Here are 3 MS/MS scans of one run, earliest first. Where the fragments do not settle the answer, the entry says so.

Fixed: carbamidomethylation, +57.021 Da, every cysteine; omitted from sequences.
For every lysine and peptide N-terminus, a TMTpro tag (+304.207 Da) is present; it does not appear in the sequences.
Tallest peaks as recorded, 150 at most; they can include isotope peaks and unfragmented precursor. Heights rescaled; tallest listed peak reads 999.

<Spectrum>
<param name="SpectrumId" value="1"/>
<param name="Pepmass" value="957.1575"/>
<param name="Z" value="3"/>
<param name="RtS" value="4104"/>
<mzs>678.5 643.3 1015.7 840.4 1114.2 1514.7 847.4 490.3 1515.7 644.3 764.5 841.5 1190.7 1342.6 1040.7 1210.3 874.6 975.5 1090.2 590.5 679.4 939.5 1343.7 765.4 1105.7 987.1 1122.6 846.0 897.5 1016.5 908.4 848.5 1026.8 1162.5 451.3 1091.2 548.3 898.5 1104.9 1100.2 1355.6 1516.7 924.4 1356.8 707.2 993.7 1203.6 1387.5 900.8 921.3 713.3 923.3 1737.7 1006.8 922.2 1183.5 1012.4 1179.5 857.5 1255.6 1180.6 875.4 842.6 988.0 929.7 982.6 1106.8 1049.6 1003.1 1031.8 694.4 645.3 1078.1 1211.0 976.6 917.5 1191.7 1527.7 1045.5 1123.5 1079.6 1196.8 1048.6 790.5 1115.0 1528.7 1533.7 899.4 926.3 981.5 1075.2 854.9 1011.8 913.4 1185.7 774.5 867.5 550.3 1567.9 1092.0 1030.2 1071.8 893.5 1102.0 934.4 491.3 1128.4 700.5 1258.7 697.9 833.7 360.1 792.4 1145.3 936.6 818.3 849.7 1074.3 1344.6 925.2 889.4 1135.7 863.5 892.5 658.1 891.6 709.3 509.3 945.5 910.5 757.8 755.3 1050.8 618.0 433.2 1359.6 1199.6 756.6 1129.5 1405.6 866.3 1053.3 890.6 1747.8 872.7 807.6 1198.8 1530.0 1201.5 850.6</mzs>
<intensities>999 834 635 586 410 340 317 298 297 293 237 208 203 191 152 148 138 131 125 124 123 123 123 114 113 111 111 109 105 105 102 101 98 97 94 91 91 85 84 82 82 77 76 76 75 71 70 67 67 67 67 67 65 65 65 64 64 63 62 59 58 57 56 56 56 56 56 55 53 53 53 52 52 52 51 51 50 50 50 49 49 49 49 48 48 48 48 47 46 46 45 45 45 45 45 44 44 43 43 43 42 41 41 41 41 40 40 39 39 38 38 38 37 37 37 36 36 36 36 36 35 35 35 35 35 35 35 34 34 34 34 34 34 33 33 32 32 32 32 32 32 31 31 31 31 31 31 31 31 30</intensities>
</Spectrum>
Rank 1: unknown

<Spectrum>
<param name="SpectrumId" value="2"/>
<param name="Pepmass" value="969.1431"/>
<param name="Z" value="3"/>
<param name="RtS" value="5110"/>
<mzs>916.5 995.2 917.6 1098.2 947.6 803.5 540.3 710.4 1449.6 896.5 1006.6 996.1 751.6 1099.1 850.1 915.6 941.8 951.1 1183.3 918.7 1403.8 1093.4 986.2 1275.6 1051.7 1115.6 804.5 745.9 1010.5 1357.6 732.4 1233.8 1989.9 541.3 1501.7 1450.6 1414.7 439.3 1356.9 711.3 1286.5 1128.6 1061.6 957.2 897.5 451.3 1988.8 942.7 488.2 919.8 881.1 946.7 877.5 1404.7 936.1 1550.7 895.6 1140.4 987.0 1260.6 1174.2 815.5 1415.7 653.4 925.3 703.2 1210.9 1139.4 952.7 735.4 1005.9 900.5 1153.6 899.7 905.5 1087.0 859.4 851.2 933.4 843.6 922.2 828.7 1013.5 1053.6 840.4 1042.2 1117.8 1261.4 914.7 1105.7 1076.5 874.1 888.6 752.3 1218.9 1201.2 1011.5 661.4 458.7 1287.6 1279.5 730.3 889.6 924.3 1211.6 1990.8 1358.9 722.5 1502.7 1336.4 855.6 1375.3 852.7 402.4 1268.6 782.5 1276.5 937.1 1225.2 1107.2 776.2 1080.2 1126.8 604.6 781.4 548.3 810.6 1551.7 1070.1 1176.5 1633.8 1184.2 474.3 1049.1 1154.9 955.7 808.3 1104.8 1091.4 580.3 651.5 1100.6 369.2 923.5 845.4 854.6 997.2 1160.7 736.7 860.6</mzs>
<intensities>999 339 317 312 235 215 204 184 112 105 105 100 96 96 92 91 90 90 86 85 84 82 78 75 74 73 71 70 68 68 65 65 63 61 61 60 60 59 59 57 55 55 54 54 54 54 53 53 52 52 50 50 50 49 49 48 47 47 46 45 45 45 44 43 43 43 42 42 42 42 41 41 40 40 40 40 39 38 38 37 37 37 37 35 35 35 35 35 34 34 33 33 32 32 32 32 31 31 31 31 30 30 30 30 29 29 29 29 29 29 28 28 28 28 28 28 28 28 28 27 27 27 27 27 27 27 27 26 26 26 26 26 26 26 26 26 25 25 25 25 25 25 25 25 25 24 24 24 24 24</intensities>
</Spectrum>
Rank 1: none found

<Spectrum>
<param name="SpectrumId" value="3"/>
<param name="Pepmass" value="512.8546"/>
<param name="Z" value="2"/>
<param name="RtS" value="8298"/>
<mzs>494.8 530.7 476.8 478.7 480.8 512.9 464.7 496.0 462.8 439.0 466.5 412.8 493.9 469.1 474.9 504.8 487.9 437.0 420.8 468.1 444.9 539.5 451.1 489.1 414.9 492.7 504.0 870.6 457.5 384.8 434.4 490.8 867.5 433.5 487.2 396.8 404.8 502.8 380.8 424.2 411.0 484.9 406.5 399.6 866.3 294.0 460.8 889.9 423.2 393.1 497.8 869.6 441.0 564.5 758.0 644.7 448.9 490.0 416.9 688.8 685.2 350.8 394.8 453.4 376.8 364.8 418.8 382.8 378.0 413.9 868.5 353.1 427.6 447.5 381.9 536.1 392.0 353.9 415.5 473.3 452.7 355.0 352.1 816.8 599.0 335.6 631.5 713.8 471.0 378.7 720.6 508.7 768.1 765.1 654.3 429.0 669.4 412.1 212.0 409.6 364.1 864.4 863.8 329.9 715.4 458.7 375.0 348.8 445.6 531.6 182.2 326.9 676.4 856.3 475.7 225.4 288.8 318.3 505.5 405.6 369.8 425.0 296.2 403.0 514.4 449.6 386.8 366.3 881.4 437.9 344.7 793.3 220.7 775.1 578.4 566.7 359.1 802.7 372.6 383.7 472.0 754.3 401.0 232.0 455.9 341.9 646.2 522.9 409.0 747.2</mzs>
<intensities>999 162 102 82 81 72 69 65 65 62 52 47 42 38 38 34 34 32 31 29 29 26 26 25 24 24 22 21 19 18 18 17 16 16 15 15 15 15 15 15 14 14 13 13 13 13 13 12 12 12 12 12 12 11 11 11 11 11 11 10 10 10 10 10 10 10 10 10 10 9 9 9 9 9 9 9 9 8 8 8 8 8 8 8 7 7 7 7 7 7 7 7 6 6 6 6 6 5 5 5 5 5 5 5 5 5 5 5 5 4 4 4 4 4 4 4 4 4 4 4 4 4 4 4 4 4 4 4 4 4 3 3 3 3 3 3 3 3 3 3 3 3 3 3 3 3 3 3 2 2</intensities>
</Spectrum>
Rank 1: no reliable match

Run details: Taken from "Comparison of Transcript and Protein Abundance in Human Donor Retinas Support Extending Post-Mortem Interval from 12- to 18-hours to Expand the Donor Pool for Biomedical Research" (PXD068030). This one is from Homo sapiens. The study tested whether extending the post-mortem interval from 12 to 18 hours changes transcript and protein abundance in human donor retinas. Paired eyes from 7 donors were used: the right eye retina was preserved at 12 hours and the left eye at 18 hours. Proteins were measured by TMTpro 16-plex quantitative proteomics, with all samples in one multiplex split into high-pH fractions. Recorded for this sample: material: retina (macular punch inferior to fovea); mixed in multiplex: post-mortem interval 12 h and 18 h, 7 donors; fraction: high pH fraction 26% acetonitrile. Cleavage enzyme: trypsin. The fragmentation method was CID, and the measurements were made on Orbitrap Eclipse. Fragments were measured at unit resolution, so match them within 0.5 m/z.